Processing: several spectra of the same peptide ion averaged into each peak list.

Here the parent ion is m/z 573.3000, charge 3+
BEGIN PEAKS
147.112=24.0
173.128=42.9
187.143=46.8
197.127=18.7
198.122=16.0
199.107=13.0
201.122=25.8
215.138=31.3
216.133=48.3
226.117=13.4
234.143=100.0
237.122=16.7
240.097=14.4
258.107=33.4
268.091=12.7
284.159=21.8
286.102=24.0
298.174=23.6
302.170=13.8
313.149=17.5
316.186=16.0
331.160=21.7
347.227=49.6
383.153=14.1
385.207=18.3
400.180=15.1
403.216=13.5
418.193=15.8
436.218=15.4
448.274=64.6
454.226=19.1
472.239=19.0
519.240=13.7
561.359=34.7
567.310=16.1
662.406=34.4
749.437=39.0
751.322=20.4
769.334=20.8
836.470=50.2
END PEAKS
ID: SKDSTYSLSSTLTLSK
Chance of being right: 99%
Matched peaks: 147.112 = y1, 234.143 = y2, 347.227 = y3, 448.274 = y4, 561.359 = y5, 662.406 = y6, 749.437 = y7, 836.470 = y8, 216.133 = b2, 331.160 = b3, 418.193 = b4, 519.240 = b5, 769.334 = b7, 198.122 = b2-H2O, 199.107 = b2-NH3, 313.149 = b3-H2O, 400.180 = b4-H2O, 751.322 = b7-H2O, 173.128 = internal-SL-CO, 187.143 = internal-TL-CO, 197.127 = internal-TL-H2O, 201.122 = internal-SL, 215.138 = internal-TL, 284.159 = internal-STL-H2O, 298.174 = internal-TLT-H2O, 302.170 = internal-STL, 316.186 = internal-TLT, 403.216 = internal-STLT

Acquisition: Peptides were fragmented with HCD.